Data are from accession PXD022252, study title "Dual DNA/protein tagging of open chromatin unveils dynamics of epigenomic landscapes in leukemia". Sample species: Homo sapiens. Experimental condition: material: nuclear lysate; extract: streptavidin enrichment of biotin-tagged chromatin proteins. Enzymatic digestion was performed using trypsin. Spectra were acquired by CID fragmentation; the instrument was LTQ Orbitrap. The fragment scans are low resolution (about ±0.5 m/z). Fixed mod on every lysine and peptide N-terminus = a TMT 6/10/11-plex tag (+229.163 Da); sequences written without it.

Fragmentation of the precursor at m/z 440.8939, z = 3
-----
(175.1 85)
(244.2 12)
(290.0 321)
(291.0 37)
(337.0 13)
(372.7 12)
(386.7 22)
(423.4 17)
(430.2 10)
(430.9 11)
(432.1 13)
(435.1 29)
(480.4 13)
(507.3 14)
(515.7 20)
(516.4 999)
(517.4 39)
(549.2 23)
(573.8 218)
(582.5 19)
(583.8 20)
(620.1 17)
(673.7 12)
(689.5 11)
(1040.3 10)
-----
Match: RESVASGDDR [99%]
Modifications: only the fixed ones
Elemental formula: C49[13C]4H90N17[15N]O21
Theoretical neutral mass: 1319.6632 Da
Explained intensity: 85%
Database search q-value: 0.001
Taxon: Homo sapiens
Neutral mass: 1319.660 Da
Order taken from the database: R1-A5, S6-D8
Fragment assignments:
* 175.1 = y1
* 290.0 = y2
* 386.7 = b5^2+
* 435.1 = precursor-18^3+
* 516.4 = b8^2+
* 549.2 = y5
* 573.8 = b9^2+